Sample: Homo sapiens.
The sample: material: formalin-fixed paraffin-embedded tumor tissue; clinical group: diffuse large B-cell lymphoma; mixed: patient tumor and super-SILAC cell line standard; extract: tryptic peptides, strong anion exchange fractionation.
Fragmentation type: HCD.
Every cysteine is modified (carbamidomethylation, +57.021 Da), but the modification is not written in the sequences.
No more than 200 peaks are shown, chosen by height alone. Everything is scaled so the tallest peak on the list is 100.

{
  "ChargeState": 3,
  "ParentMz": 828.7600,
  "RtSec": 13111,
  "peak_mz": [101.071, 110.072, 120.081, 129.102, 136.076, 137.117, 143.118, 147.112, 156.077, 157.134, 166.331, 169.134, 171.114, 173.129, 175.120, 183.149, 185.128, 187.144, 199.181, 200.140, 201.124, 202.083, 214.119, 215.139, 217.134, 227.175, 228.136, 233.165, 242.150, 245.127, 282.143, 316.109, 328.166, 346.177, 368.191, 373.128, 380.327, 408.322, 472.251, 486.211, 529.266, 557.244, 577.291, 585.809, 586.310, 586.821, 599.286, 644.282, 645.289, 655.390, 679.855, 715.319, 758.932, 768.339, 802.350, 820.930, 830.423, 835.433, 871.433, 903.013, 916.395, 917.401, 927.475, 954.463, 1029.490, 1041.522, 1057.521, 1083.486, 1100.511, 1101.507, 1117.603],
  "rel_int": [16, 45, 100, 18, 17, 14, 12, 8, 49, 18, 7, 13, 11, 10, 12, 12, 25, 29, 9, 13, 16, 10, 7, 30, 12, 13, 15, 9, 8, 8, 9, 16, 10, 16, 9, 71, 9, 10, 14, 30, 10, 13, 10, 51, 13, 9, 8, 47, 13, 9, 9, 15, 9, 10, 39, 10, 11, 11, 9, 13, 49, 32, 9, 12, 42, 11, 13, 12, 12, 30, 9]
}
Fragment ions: 156.077 (y1); 316.109 (y2); 373.128 (y3); 486.211 (y4); 557.244 (y5); 644.282 (y6); 715.319 (y7); 802.350 (y8); 916.395 (y9); 1029.490 (y10); 1100.511 (y11); 215.139 (b2); 1083.486 (y11-NH3); 954.463 (y18-NH3++); 655.390 (b6-H2O); 187.144 (a2); 143.118 (int(IG-CO)); 157.134 (int(LA-CO)); 171.114 (int(IG)); 185.128 (int(LA)); 200.140 (int(NL-CO)); 202.083 (int(NS)); 217.134 (int(PF-CO)); 228.136 (int(NL)); 242.150 (int(IQ)); 245.127 (int(PF)); 328.166 (int(TPF-H2O)); 346.177 (int(TPF)); 101.071 (immonium Q); 110.072 (immonium H); 120.081 (immonium F); 645.289 (y6 M+1); 917.401 (y9 M+1)
Putative peptide: LTPFTIQENLNLALNSASAIGCH (prob. 0.99)
PTMs: only the fixed ones; Intensity explained: 64%; From protein: Plastin-2 (LCP1, P13796); Species: Homo sapiens; Precursor neutral mass: 2483.258 Da; Order not fixed by the main ion series: L1-T2, P3-L12